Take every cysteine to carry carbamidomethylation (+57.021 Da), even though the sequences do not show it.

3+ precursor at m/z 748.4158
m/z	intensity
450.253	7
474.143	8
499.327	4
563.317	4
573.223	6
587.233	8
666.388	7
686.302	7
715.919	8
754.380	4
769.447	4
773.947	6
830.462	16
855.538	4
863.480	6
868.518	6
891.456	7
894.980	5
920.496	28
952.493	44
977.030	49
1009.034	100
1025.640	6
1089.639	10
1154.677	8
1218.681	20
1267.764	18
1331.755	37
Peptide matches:
1. LILDENDVIEGLKEVLVGM(ox)K [high, 90%]
Elemental formula: C99H171N23O33S; Calculated monoisotopic mass: 2242.2130 Da; Precursor mass error: +5.6 ppm; Precursor neutral mass: 2242.226 Da; Stretches of unproven order: N6-D7, G11-K20
Peak identities: 499.327 is y5-CH4SO, 666.388 is y12(2+), 715.919 is y13(2+), 830.462 is y15(2+), 855.538 is y8-CH4SO, 894.980 is y16(2+), 920.496 is y17-CH4SO(2+), 952.493 is y17(2+), 977.030 is y18-CH4SO(2+), 1009.034 is y18(2+), 1025.640 is y10-CH4SO, 1089.639 is y10, 1154.677 is y11-CH4SO, 1218.681 is y11, 1267.764 is y12-CH4SO, 1331.755 is y12

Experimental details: The sample derives from Arabidopsis thaliana. Thylakoids pelleted from leaf homogenate; plastoglobules released by sonication and floated on sucrose, lyophilized; SDS-PAGE, lanes cut into 7 or 9 slices, in-gel trypsin digestion; label-free nano-LC-MS/MS on Q Exactive. The sample: strain: Col-0; time: 2.5 weeks growth; medium: soil, 16 hour photoperiod. The protease used was trypsin. The instrument used was Q Exactive.